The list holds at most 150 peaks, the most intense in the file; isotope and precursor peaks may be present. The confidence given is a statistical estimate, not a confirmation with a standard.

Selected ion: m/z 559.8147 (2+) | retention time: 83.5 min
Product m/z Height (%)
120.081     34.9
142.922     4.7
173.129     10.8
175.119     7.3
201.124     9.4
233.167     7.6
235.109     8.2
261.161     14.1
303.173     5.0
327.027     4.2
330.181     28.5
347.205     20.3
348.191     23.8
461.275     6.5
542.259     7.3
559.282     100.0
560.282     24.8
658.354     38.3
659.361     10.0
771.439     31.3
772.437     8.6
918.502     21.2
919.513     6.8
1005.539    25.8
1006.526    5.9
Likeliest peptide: ISFLVPDATR
Conf.: almost certain
Other candidates: none in contention
Modified residues: none
Elemental formula: C51H83N13O15
Bonds covered: 6 of 9
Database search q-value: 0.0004
Taxon: Hypsibius exemplaris
Explained peaks: y1 at 175.119, y3 at 347.205, y6 at 658.354, y7 at 771.439, y8 at 918.502, y9 at 1005.539, b2 at 201.124, b3 at 348.191, b4 at 461.275, y5-NH3 at 542.259, b3-H2O at 330.181, a2 at 173.129, FL-CO internal at 233.167, SF internal at 235.109, FL internal at 261.161, imm. F at 120.081, y6 M+1 at 659.361, y7 M+1 at 772.437, y8 M+1 at 919.513

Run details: Species listed for the study: Ramazzottius varieornatus and Hypsibius exemplaris. The sample: material: storage cells; treatment: starved 48 h. The protease used was trypsin. Instrument and fragmentation method: Orbitrap Exploris 480, HCD.